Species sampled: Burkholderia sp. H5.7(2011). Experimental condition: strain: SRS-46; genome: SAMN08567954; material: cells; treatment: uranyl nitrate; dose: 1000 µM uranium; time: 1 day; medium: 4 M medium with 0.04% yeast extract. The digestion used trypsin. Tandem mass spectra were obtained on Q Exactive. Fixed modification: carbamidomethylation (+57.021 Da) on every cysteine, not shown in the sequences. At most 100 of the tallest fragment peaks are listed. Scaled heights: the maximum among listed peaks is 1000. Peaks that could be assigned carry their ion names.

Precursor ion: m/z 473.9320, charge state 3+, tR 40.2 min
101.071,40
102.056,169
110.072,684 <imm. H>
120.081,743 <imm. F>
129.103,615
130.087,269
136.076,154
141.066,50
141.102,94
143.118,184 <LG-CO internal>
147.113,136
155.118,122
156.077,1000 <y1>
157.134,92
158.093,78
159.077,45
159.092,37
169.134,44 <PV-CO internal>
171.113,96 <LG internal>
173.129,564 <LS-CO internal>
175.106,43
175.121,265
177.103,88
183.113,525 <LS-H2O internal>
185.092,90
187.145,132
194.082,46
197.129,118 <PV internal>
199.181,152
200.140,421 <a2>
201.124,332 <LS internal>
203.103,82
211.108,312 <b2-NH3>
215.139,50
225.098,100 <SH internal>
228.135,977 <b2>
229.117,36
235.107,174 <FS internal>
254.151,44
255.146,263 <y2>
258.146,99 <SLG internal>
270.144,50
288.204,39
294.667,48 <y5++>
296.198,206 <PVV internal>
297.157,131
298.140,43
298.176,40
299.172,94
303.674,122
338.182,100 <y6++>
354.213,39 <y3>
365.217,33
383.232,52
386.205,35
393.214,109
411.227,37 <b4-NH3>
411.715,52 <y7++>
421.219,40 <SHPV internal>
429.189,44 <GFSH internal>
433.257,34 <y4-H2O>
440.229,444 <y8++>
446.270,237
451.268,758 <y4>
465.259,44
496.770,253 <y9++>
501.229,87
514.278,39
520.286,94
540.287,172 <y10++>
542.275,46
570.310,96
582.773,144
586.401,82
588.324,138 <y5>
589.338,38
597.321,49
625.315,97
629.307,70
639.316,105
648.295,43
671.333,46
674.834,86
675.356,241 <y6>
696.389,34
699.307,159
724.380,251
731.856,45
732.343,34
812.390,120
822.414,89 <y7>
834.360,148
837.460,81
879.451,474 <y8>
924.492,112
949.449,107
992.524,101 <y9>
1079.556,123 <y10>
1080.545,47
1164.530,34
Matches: {"LNLSLGFSHPVVH": "secure"}
PTMs: none | Molecular formula: C66H102N18O17 | Calculated mass: 1418.7670 Da | Intensity explained: 62% | Bond coverage: 11 of 12 | Specificity: one end was not made by the enzyme | Stretches of unproven order: L1-N2